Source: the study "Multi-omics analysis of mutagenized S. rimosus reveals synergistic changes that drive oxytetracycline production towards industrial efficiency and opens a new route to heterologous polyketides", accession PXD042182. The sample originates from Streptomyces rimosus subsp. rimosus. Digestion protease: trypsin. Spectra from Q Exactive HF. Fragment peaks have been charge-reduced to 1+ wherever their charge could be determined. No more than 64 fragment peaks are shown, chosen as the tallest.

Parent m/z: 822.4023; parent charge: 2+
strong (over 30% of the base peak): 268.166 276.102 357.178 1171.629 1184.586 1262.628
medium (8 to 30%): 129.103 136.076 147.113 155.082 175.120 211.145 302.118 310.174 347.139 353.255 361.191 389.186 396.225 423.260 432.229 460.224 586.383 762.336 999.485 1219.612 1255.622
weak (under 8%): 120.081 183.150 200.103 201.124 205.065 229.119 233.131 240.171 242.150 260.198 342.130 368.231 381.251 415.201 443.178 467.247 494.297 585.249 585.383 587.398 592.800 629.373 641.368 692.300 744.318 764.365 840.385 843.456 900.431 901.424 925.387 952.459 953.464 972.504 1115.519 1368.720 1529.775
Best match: AGM[Oxidation]IAPDETTFAYLK
Probability correct: 99%
Modified residues: oxidation on M3 | Chemical formula: C74H114N16O24S | Calculated monoisotopic mass: 1642.7913 Da | Share of listed intensity explained: 43% | Bonds covered: 10 of 14 | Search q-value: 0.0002 | Protein: 3-isopropylmalate dehydratase large subunit (leuC2, A0ABY3YYR6) | Protein positions: 230-244 | Neutral mass: 1642.790 Da
Fragment ions:
m/z 1184.586: y10
m/z 276.102: b3
m/z 1255.622: y11
m/z 396.225: b5-CH4SO
m/z 136.076: imm. Y
m/z 129.103: y1-H2O
m/z 147.113: y1
m/z 361.191: a4
m/z 389.186: b4
m/z 432.229: a5
m/z 423.260: y3
m/z 460.224: b5
m/z 120.081: imm. F
m/z 494.297: y4
m/z 972.504: y8
m/z 641.368: y5
m/z 443.178: internal PDET
m/z 1368.720: y12
m/z 342.130: internal PDE
m/z 843.456: y7
m/z 260.198: y2
m/z 592.800: y10²⁺